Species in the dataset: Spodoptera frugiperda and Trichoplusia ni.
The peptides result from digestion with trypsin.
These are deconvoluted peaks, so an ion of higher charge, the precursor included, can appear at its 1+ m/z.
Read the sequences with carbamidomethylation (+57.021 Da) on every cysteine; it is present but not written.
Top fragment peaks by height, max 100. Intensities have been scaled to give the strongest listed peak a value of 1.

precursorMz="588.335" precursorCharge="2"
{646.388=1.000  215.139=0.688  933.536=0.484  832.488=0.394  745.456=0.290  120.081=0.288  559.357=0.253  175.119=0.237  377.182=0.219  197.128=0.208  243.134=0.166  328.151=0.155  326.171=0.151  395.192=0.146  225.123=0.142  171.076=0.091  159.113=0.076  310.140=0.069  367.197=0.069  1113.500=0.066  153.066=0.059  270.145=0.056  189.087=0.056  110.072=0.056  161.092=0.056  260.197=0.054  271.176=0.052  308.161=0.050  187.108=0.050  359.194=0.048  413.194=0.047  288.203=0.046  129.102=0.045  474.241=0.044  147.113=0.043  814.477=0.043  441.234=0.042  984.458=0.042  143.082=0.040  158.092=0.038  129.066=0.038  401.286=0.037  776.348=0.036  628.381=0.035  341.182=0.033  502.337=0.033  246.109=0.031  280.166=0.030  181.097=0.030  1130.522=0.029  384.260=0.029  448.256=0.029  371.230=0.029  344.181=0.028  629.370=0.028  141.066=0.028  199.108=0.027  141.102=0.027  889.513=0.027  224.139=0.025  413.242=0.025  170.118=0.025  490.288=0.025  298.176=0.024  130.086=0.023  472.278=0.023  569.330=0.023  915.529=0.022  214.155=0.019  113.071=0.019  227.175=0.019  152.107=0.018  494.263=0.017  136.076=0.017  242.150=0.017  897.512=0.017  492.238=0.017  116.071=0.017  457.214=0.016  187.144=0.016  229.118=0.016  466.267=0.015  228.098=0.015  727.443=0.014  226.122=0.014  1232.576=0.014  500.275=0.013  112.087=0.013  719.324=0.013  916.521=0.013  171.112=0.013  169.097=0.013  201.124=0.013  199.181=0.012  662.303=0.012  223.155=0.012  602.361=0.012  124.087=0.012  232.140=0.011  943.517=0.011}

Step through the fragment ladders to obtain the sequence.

A precursor at m/z 588.335 with charge 2+ means a neutral mass of 1174.655 Da.

y series read C-terminus first; origin at water plus a proton (19.018):
y1 175.119: +156.101 = R
y2 288.203: +113.084 = L/I
y3 401.286: +113.083 = L/I
y4 502.337: +101.051 = T
y5 559.357: +57.020 = G
y6 646.388: +87.031 = S
y7 745.456: +99.068 = V
y8 832.488: +87.032 = S
y9 933.536: +101.048 = T
Subtracting the last y ion from MH+: 242.13 = a gap that could be E + L/I, or K + N

For the b series, read from the N-terminus and start from a proton (1.007):
b2 243.134: +242.127 = a gap that could be E + L/I, or K + N
b3 344.181: +101.047 = T

Combined: {242.127}TSVSGTLLR. These steps give only the mass of each gap. Each L may be isoleucine.

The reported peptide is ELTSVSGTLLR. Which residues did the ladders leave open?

EL weighs 242.127, for the gap of 242.127.
The whole peptide comes to 1174.656 Da, against 1174.655 measured.

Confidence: confident, 99%
Peak labels:
- immonium R-NH3, 112.087
- y1-NH3+, 158.092
- int. SV-CO, 159.113
- int. TS-CO, 161.092
- int. SV-H2O, 169.097
- int. TS-H2O, 171.076
- y1+, 175.119
- int. SV, 187.108
- int. TS, 189.087
- int. LL-CO, 199.181
- a2+, 215.139
- b2-H2O+, 225.123
- int. LL, 227.175
- int. SGT-H2O, 228.098
- b2+, 243.134
- int. SGT, 246.109
- y2-NH3+, 271.176
- y2+, 288.203
- b3-H2O+, 326.171
- b3+, 344.181
- int. SGTL, 359.194
- y3-NH3+, 384.260
- y3+, 401.286
- y4+, 502.337
- y5+, 559.357
- y6-H2O+, 628.381
- y6+, 646.388
- y7-H2O+, 727.443
- y7+, 745.456
- y8-H2O+, 814.477
- y8+, 832.488
- y9-H2O+, 915.529
- y9+, 933.536